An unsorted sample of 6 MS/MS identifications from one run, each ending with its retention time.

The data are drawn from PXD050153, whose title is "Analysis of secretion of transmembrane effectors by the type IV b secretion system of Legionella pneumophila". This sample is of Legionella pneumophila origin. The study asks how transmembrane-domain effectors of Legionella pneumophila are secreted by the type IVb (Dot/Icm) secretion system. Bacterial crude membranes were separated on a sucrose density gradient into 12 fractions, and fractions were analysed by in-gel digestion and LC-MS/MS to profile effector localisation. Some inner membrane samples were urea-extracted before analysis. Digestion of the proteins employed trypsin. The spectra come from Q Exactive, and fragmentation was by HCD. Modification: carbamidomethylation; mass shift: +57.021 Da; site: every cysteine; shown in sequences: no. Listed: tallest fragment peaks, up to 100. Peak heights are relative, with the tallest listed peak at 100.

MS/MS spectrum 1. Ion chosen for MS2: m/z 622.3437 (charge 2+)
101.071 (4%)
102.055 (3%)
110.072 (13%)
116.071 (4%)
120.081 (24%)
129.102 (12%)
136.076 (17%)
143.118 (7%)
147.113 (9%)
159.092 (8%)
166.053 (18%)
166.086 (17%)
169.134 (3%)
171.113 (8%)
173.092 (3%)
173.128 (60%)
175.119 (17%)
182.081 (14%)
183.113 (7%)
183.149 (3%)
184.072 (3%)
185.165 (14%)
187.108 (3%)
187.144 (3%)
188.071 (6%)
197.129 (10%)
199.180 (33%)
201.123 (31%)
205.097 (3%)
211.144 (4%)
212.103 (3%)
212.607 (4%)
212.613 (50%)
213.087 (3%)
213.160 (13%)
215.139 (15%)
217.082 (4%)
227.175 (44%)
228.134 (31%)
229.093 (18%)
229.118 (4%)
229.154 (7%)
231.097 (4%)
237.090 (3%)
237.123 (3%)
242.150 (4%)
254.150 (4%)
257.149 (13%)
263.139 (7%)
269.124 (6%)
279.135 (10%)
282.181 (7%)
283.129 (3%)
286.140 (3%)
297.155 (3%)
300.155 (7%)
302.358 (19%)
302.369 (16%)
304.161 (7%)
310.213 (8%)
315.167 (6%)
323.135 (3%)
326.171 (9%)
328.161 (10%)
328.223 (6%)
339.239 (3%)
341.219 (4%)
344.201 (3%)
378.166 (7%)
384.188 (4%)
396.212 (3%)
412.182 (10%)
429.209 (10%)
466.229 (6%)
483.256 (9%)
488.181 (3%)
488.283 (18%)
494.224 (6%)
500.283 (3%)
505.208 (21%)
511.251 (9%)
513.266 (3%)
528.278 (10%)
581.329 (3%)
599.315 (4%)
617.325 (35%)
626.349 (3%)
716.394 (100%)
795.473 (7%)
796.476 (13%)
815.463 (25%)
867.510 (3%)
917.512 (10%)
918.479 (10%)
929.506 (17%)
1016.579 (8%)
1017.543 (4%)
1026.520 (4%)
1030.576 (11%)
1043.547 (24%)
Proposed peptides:
#1 SLNNVVEALER, probability 0.90
Assigned peaks:
  175.119 y1+
  304.161 y2+
  488.283 y4+
  617.325 y5+
  716.394 y6+
  815.463 y7+
  929.506 y8+
  1043.547 y9+
  201.123 b2+
  315.167 b3+
  429.209 b4+
  528.278 b5+
  599.315 y5-H2O+
  1026.520 y9-NH3+
  183.113 b2-H2O+
  297.155 b3-H2O+
  412.182 b4-NH3+
  511.251 b5-NH3+
  173.128 a2+
  500.283 a5+
  300.155 int(VEA)
  328.161 int(NNV)
  102.055 imm E
Elution time: 37.5 minutes

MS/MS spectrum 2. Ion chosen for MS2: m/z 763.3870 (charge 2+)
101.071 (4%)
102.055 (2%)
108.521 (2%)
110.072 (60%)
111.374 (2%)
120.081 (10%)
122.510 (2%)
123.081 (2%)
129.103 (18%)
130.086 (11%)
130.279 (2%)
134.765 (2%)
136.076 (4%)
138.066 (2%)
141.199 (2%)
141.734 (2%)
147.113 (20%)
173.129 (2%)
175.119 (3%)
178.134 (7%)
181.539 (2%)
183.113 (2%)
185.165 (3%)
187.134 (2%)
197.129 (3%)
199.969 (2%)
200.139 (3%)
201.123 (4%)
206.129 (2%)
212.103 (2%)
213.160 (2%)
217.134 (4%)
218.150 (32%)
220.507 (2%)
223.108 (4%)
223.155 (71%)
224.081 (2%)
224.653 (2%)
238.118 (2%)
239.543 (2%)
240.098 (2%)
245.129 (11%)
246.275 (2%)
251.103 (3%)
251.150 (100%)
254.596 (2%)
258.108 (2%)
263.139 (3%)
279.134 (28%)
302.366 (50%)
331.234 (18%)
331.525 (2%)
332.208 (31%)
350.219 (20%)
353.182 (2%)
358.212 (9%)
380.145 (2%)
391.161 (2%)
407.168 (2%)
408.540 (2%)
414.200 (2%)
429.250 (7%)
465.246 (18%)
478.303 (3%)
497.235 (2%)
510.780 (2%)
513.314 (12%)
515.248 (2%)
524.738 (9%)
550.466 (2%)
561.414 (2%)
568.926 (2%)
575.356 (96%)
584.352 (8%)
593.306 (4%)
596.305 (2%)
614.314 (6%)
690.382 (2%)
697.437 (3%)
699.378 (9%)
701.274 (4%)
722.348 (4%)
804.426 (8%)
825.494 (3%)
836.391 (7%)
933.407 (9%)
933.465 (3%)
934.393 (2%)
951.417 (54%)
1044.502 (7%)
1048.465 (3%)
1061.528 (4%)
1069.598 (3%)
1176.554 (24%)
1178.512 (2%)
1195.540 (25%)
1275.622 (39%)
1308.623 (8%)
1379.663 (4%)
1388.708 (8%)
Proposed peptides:
#1 HLVDQENDPFIAK, probability 0.99
Assigned peaks:
  147.113 y1+
  218.150 y2+
  331.234 y3+
  478.303 y4+
  575.356 y5+
  690.382 y6+
  804.426 y7+
  933.465 y8+
  1061.528 y9+
  1176.554 y10+
  1275.622 y11+
  1388.708 y12+
  251.150 b2+
  350.219 b3+
  465.246 b4+
  593.306 b5+
  722.348 b6+
  836.391 b7+
  951.417 b8+
  1048.465 b9+
  524.738 b9++
  1195.540 b10+
  1308.623 b11+
  1379.663 b12+
  129.103 y1-H2O+
  130.086 y1-NH3+
  200.139 y2-H2O+
  201.123 y2-NH3+
  1044.502 y9-NH3+
  332.208 b3-H2O+
  933.407 b8-H2O+
  934.393 b8-NH3+
  1178.512 b10-NH3+
  223.155 a2+
  185.165 int(LV-CO)
  213.160 int(LV)
  217.134 int(PF-CO)
  240.098 int(QE-H2O)
  245.129 int(PF)
  258.108 int(QE)
  358.212 int(PFI)
  429.250 int(PFIA)
  101.071 imm Q
  102.055 imm E
  110.072 imm H
  120.081 imm F
Elution time: 25.1 minutes

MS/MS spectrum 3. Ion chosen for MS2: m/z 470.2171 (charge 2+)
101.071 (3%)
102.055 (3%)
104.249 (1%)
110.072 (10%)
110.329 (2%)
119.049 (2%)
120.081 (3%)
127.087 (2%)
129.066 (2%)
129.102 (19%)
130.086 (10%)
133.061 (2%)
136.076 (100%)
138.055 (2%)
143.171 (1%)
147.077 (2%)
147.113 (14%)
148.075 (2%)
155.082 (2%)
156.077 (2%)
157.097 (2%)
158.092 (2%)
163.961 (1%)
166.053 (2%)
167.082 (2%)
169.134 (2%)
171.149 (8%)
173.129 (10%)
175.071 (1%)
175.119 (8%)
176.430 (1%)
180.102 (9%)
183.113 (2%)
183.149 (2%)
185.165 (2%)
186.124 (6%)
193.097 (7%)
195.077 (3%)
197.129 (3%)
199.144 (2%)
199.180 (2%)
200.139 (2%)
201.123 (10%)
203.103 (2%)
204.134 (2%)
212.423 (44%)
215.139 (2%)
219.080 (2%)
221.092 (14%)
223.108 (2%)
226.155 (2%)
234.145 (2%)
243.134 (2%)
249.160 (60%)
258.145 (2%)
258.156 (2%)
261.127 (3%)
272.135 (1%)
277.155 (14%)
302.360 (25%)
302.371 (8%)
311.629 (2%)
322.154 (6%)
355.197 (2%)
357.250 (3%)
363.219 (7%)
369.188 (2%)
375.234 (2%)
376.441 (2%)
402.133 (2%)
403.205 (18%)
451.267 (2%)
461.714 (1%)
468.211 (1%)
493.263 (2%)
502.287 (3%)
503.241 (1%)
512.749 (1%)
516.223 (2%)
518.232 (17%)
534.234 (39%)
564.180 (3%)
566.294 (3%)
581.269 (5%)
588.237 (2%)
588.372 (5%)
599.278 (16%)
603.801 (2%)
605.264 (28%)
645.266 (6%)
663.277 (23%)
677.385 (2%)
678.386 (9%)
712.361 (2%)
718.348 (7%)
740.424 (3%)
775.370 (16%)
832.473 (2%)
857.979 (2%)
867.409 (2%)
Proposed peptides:
#1 YLEPDRM[+15.9949], probability 0.98
Assigned peaks:
  166.053 y1+
  322.154 y2+
  534.234 y4+
  663.277 y5+
  277.155 b2+
  258.156 y2-CH4SO+
  516.223 y4-H2O+
  599.278 y5-CH4SO+
  645.266 y5-H2O+
  712.361 y6-CH4SO+
  249.160 a2+
  369.188 int(PDR)
  102.055 imm E
  136.076 imm Y
Elution time: 13.0 minutes

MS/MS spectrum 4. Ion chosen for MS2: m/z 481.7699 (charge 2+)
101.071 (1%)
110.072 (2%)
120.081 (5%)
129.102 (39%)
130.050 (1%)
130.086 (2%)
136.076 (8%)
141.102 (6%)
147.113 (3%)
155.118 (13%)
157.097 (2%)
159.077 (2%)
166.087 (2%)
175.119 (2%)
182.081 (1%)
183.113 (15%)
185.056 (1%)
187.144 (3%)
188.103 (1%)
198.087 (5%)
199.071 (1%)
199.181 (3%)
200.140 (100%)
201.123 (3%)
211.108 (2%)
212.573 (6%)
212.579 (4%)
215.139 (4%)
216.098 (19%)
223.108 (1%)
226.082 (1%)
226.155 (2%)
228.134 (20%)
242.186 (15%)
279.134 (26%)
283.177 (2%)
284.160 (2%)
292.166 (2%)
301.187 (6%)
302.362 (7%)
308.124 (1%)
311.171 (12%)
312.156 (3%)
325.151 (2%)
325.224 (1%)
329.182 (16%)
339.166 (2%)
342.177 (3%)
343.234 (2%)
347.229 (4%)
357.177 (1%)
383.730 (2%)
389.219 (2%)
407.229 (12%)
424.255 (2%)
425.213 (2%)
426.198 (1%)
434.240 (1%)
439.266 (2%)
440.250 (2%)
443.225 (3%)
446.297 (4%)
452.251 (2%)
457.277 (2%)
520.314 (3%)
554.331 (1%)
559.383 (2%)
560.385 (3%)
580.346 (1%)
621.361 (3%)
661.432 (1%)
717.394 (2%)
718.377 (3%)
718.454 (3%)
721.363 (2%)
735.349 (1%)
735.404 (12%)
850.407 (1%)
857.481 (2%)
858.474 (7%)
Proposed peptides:
#1 NINTLKPY, probability 0.99
Assigned peaks:
  182.081 y1+
  279.134 y2+
  407.229 y3+
  520.314 y4+
  621.361 y5+
  735.404 y6+
  228.134 b2+
  342.177 b3+
  443.225 b4+
  389.219 y3-H2O+
  717.394 y6-H2O+
  718.377 y6-NH3+
  211.108 b2-NH3+
  325.151 b3-NH3+
  425.213 b4-H2O+
  426.198 b4-NH3+
  200.140 a2+
  187.144 int(TL-CO)
  188.103 int(NT-CO)
  198.087 int(NT-H2O)
  215.139 int(TL)
  216.098 int(NT)
  226.155 int(KP)
  242.186 int(LK)
  311.171 int(INT-H2O)
  325.224 int(TLK-H2O)
  329.182 int(INT)
  343.234 int(TLK)
  457.277 int(NTLK)
  136.076 imm Y
Elution time: 22.2 minutes

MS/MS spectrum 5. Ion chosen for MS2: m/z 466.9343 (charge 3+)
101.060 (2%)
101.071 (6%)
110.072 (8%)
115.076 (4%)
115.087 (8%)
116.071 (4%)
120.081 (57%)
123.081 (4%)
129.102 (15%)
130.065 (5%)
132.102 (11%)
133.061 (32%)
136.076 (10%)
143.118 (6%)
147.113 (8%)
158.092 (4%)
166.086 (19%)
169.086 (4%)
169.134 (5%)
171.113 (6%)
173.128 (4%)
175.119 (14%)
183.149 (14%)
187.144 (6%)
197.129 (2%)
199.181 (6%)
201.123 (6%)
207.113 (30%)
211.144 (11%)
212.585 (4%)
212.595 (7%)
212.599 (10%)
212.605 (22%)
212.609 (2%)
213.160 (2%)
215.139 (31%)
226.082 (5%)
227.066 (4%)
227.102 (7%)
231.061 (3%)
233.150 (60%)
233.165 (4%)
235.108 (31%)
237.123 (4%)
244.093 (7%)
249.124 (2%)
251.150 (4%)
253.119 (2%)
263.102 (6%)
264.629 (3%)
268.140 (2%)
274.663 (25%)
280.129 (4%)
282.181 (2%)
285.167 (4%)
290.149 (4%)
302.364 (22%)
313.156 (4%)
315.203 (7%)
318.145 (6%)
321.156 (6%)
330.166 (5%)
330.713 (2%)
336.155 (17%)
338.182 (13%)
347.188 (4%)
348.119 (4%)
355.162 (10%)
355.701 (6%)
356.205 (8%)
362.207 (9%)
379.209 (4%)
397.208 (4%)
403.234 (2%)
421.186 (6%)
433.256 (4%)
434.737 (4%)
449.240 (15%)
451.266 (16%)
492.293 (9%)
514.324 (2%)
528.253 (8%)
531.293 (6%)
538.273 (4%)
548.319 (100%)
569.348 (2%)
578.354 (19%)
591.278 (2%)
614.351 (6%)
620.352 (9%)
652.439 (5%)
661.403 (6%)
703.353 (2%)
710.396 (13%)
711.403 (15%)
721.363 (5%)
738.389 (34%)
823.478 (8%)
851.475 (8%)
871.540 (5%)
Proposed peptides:
#1 DQQRPLLPLYR, probability 0.99
Assigned peaks:
  175.119 y1+
  338.182 y2+
  451.266 y3+
  548.319 y4+
  274.663 y4++
  661.403 y5+
  871.540 y7+
  514.324 y8++
  578.354 y9++
  244.093 b2+
  528.253 b4+
  264.629 b4++
  313.156 b5++
  738.389 b6+
  851.475 b7+
  158.092 y1-NH3+
  321.156 y2-NH3+
  433.256 y3-H2O+
  531.293 y4-NH3+
  226.082 b2-H2O+
  227.066 b2-NH3+
  721.363 b6-NH3+
  710.396 a6+
  823.478 a7+
  101.071 imm Q
  136.076 imm Y
Elution time: 32.0 minutes

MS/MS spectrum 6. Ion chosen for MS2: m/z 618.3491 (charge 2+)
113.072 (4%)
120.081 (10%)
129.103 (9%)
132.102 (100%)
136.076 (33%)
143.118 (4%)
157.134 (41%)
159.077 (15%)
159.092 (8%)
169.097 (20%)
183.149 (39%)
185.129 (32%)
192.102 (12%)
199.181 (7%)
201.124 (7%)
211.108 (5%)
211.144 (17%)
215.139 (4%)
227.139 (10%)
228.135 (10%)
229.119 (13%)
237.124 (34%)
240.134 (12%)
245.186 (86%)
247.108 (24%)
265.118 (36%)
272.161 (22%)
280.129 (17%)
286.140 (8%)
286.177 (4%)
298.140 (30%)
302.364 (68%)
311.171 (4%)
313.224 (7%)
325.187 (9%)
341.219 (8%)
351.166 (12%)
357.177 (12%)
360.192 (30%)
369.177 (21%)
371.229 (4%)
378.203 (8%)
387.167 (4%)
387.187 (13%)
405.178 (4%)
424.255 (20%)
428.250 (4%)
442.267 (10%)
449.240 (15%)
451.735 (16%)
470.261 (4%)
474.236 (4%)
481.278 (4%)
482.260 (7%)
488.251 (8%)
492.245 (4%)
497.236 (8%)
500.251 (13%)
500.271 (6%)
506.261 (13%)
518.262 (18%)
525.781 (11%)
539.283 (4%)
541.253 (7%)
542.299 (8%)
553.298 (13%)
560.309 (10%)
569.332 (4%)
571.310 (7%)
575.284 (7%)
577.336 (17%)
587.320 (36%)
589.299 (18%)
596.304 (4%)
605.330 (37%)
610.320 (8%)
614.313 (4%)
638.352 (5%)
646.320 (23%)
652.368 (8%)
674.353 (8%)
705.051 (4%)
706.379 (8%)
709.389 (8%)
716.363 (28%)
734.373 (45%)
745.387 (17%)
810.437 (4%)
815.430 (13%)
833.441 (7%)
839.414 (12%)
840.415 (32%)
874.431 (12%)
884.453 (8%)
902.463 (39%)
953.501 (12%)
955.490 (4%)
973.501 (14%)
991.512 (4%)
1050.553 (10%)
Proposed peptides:
#1 YTLAGVEVSALL, probability 0.99
Assigned peaks:
  132.102 y1+
  245.186 y2+
  265.118 b2+
  378.203 b3+
  449.240 b4+
  506.261 b5+
  605.330 b6+
  734.373 b7+
  833.441 b8+
  991.512 b10+
  247.108 b2-H2O+
  360.192 b3-H2O+
  488.251 b5-H2O+
  587.320 b6-H2O+
  716.363 b7-H2O+
  815.430 b8-H2O+
  902.463 b9-H2O+
  973.501 b10-H2O+
  237.124 a2+
  577.336 a6+
  706.379 a7+
  228.135 int(AGV)
  272.161 int(SAL)
  286.140 int(GVE)
  286.177 int(TLA)
  341.219 int(LAGV)
  357.177 int(AGVE)
  371.229 int(VSAL)
  387.187 int(EVSA)
  136.076 imm Y
Elution time: 50.3 minutes